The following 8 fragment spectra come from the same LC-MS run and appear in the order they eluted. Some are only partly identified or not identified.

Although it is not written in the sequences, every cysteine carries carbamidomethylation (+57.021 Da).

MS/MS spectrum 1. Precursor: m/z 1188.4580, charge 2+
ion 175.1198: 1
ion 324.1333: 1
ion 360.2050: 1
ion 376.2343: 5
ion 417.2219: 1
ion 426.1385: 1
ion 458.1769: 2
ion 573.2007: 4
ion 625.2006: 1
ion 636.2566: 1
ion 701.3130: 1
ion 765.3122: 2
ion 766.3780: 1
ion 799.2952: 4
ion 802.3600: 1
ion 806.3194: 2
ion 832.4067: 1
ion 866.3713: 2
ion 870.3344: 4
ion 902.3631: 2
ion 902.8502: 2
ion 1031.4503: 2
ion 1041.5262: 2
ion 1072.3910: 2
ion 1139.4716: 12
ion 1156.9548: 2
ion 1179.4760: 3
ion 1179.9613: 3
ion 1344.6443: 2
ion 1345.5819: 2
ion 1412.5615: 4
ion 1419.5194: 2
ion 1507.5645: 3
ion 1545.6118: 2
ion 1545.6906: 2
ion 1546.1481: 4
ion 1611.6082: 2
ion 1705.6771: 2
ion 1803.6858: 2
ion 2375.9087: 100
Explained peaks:
175.1198: y1
360.2050: y3
417.2219: y4
866.3713: y9
1803.6858: y18
902.3631: y18²⁺
458.1769: b3
573.2007: b4
799.2952: b6
870.3344: b7
1072.3910: b9
1611.6082: b14
1412.5615: b13-H3PO4
1139.4716: p-H3PO4²⁺
1179.4760: p-H2O²⁺
1179.9613: p-NH3²⁺
2375.9087: p
Candidate: FYM[Oxidation]DPEASDTGS[Phospho]LTSGM[Oxidation]GGANR
Assignment confidence: 0.55
Lower-ranked matches: FYM[Oxidation]DPEASDT[Phospho]GSLTSGM[Oxidation]GGANR (confidence 0.25)
The fragments leave the site open.
Neutral mass: 2374.901 Da

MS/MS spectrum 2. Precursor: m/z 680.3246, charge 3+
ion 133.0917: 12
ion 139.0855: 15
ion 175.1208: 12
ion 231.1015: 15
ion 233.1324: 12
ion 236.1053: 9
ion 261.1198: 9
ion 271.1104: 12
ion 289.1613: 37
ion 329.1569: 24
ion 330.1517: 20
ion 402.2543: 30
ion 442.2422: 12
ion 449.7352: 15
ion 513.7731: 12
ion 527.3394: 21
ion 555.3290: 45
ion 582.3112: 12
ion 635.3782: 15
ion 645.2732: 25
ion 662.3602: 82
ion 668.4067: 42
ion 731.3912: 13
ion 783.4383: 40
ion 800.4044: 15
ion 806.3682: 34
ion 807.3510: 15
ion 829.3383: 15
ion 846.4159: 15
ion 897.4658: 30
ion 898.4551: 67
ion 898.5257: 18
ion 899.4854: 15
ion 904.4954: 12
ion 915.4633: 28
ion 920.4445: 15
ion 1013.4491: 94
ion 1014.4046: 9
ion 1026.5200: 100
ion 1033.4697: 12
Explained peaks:
175.1208: y1
289.1613: y3
662.3602: y6
1013.4491: y9
329.1569: b3
442.2422: b4
555.3290: b5
668.4067: b6
783.4383: b7
898.4551: b8
449.7352: b8²⁺
1026.5200: b9
513.7731: b9²⁺
731.3912: y7-H3PO4
915.4633: y9-H3PO4
Candidate: GRDILLDDQPSS[Phospho]PYLGGR
Assignment confidence: 0.98
Lower-ranked matches: n/a
Mass error: -0.1 ppm; Neutral mass: 2037.952 Da

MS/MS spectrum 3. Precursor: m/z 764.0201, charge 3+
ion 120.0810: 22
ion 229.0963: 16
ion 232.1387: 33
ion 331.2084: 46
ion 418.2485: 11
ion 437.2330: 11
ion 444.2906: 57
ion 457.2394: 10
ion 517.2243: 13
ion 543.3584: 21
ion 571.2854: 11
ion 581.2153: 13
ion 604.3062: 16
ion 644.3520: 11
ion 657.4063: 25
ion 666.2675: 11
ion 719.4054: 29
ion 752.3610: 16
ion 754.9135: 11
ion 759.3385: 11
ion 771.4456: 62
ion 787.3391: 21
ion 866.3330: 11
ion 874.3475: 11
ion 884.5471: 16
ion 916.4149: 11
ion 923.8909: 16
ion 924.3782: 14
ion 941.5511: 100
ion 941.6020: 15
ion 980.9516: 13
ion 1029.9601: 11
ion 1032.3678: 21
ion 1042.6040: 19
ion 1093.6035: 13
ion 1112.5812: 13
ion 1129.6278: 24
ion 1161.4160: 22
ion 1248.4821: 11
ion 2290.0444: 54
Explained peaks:
232.1387: y2
331.2084: y3
444.2906: y4
543.3584: y5
657.4063: y6
771.4456: y7
884.5471: y8
941.5511: y9
1042.6040: y10
1129.6278: y11
1032.3678: b10
1161.4160: b11
581.2153: b11²⁺
874.3475: b17²⁺
923.8909: b18²⁺
1029.9601: b20²⁺
787.3391: b9-H3PO4
2290.0444: p
120.0810: immonium F
Candidate: RGES[Phospho]SSSGGFESTGLNNVIVGR
Assignment confidence: 0.25
Lower-ranked matches: RGESS[Phospho]SSGGFESTGLNNVIVGR (confidence 0.25); RGESSS[Phospho]SGGFESTGLNNVIVGR (confidence 0.25); RGESSSS[Phospho]GGFESTGLNNVIVGR (confidence 0.20)
The fragments leave the site open.
Neutral mass: 2289.038 Da

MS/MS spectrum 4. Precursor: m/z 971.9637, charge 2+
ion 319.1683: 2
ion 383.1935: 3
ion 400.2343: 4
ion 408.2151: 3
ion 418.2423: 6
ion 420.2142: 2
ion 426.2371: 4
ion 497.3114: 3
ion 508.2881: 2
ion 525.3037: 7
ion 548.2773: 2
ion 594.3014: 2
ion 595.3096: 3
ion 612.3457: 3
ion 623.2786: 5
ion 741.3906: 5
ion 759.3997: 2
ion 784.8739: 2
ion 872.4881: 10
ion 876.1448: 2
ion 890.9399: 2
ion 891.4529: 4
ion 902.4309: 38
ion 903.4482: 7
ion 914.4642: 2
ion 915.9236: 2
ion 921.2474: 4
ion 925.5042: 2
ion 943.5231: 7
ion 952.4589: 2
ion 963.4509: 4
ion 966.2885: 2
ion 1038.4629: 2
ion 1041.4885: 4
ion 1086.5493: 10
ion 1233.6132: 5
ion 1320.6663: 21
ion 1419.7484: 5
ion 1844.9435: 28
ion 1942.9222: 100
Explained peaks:
319.1683: y3
420.2142: y4
548.2773: y5
902.4309: y8
1086.5493: y10
1233.6132: y11
1320.6663: y12
1419.7484: y13
623.2786: b5
1041.4885: b9
426.2371: b4-H3PO4
525.3037: b5-H3PO4
612.3457: b6-H3PO4
759.3997: b7-H3PO4
872.4881: b8-H3PO4
952.4589: b8-H2O
943.5231: b9-H3PO4
963.4509: p-NH3²⁺
1942.9222: p
Candidate: T[Phospho]LTQVSFIAPQEQTGSR
Assignment confidence: 0.50
Lower-ranked matches: TLT[Phospho]QVSFIAPQEQTGSR (confidence 0.50)
The fragments leave the site open.
Neutral mass: 1941.913 Da

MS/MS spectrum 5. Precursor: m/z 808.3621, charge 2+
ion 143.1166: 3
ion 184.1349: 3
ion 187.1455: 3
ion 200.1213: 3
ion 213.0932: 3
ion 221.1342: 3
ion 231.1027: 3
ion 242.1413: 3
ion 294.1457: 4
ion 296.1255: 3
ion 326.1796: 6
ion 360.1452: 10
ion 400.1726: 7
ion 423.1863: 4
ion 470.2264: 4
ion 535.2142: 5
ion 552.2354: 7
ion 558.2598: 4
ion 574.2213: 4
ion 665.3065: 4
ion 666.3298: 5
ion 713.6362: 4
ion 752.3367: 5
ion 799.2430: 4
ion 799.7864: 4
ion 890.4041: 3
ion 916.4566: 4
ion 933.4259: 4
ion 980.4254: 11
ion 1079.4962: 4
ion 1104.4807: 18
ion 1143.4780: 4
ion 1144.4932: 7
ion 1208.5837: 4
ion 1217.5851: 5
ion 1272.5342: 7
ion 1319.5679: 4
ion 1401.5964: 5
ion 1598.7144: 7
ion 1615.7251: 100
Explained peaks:
294.1457: y2
423.1863: y3
552.2354: y4
665.3065: y5
752.3367: y6
980.4254: y8
1143.4780: y9
1272.5342: y10
1401.5964: y11
535.2142: y4-NH3
1079.4962: y9-CH4SO
187.1455: a2
Candidate: LTEEYNNSLEEM[Oxidation]K
Assignment confidence: 0.99
Lower-ranked matches: n/a
Mass error: +0.8 ppm; Neutral mass: 1614.710 Da

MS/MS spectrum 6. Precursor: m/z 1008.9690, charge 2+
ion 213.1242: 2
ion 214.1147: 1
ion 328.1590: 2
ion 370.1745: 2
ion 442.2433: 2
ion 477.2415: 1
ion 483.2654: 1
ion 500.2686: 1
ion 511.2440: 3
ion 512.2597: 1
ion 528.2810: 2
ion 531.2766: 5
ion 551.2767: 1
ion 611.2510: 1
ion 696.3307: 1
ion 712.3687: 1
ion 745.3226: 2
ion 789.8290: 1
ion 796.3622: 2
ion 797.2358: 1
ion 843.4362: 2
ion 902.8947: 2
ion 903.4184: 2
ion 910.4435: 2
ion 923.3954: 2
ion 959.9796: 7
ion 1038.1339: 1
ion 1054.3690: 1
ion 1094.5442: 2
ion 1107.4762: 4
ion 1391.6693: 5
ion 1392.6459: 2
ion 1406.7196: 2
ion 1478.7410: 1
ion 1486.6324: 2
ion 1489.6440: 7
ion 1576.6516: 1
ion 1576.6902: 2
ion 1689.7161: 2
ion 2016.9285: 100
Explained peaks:
531.2766: y5
923.3954: y8
1107.4762: y10
1489.6440: y14
745.3226: y14²⁺
1576.6902: y15
214.1147: b2
328.1590: b4
528.2810: b6
712.3687: b8
1094.5442: b12
1486.6324: b15
1391.6693: y14-H3PO4
696.3307: y14-H3PO4²⁺
1478.7410: y15-H3PO4
511.2440: b6-NH3
959.9796: p-H3PO4²⁺
2016.9285: p
Candidate: NVGGLSPSPTPSPS[Phospho]QPESAK
Assignment confidence: 0.75
Lower-ranked matches: NVGGLSPSPTPSPSQPES[Phospho]AK (confidence 0.10)
The fragments leave the site open.
Neutral mass: 2015.923 Da

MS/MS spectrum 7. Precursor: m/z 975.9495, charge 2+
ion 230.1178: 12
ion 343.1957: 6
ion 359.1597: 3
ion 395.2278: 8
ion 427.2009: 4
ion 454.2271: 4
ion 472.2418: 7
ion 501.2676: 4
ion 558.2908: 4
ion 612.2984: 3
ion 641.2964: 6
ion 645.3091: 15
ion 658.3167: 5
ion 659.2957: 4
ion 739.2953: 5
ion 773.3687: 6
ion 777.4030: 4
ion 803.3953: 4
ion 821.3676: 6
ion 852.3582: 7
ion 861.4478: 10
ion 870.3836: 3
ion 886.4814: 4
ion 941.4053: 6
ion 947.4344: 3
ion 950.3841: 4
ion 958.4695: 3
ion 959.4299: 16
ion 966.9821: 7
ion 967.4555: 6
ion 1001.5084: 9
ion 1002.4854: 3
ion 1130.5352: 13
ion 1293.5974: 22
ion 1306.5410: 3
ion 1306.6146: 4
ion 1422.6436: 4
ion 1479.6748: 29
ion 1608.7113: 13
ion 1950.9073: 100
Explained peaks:
395.2278: y3
558.2908: y4
773.3687: y6
886.4814: y7
1001.5084: y8
1130.5352: y9
1293.5974: y10
1422.6436: y11
1479.6748: y12
1608.7113: y13
230.1178: b3
343.1957: b4
472.2418: b5
658.3167: b7
821.3676: b8
454.2271: b5-H2O
967.4555: p-NH3²⁺
1950.9073: p
Candidate: SAALEGEYEDLQSYFTK
Assignment confidence: 0.99
Lower-ranked matches: n/a
Mass error: -2.6 ppm; Neutral mass: 1949.884 Da

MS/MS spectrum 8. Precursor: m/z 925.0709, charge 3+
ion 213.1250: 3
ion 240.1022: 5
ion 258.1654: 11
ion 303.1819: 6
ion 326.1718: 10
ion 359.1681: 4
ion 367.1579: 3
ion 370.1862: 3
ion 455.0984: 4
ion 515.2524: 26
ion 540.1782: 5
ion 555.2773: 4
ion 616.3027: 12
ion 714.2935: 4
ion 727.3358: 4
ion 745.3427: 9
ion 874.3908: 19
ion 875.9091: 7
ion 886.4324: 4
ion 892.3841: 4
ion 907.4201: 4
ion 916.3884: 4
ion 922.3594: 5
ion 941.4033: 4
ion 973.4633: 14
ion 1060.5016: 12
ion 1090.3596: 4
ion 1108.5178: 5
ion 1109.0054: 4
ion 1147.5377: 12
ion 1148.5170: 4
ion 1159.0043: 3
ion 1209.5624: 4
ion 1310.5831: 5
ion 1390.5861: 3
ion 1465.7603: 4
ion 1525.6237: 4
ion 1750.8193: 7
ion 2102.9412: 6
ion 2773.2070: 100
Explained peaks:
303.1819: y3
515.2524: y5
616.3027: y6
745.3427: y7
874.3908: y8
973.4633: y9
1060.5016: y10
1147.5377: y11
1310.5831: y12
1750.8193: y16
875.9091: y16²⁺
2102.9412: y19
1108.5178: y20²⁺
1209.5624: y22²⁺
727.3358: y7-H2O
540.1782: b5-H2O
941.4033: b17-H2O²⁺
2773.2070: p
Candidate: TSS[Phospho]TTLSQHPQSQYSSVEETPDGAR
Assignment confidence: 0.40
Lower-ranked matches: TS[Phospho]STTLSQHPQSQYSSVEETPDGAR (confidence 0.35); T[Phospho]SSTTLSQHPQSQYSSVEETPDGAR (confidence 0.20)
The fragments leave the site open.
Neutral mass: 2772.191 Da

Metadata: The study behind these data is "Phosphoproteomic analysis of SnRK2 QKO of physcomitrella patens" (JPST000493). Conditions of this sample: organism: Physcomitrella patens. Digestion enzyme: trypsin. The instrument in this experiment was TripleTOF 5600.